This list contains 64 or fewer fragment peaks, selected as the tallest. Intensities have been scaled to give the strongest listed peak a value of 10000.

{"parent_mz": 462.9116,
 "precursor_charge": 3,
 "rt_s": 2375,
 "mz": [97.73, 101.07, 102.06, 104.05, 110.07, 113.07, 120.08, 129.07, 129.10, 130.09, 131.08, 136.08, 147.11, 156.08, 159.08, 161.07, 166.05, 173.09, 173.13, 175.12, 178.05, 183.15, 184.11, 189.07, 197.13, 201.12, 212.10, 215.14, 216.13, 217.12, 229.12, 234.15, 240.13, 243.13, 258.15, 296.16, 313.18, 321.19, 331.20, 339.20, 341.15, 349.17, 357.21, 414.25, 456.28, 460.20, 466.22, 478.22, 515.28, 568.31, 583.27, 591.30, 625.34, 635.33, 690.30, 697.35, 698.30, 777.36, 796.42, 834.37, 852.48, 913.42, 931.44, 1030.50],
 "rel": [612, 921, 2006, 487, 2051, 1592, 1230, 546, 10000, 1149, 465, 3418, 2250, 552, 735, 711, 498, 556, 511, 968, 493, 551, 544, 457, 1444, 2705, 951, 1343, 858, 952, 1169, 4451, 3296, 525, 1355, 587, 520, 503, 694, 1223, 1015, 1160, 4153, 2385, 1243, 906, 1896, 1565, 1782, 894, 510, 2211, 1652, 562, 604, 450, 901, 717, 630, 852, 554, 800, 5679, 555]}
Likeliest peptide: VEKVPGGEIEDSK [very strong, 99%]
Modified residues: none
Mass error: +6.6 ppm
Residues the ladder does not order: V1-E2, P5-G6, G7-E8
Peak assignments: immonium E (102.06) | y1-H2O+ (129.10) | y1-NH3+ (130.09) | y1+ (147.11) | VP internal (197.13) | a2+ (201.12) | PGG internal (212.10) | EI-CO internal (215.14) | y2-H2O+ (216.13) | y2-NH3+ (217.12) | b2+ (229.12) | y2+ (234.15) | EK-H2O internal (240.13) | EI internal (243.13) | EK internal (258.15) | y5++ (296.16) | b3-H2O+ (339.20) | PGGE internal (341.15) | y3+ (349.17) | b3+ (357.21) | b4+ (456.28) | y4-H2O+ (460.20) | y9++ (466.22) | y4+ (478.22) | PGGEIE internal (583.27) | y5+ (591.30) | y12-H2O++ (635.33) | y7+ (777.36) | b8+ (796.42) | y9+ (931.44) | y10+ (1030.50)

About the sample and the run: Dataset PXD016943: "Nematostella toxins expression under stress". The sample originates from Nematostella vectensis. Recorded for this sample: material: whole polyps (3 females pooled); strain: North Carolina population; treatment: control (20 °C, normal conditions). Proteins were digested with trypsin. The fragmentation method was HCD, and the measurements were made on Q Exactive.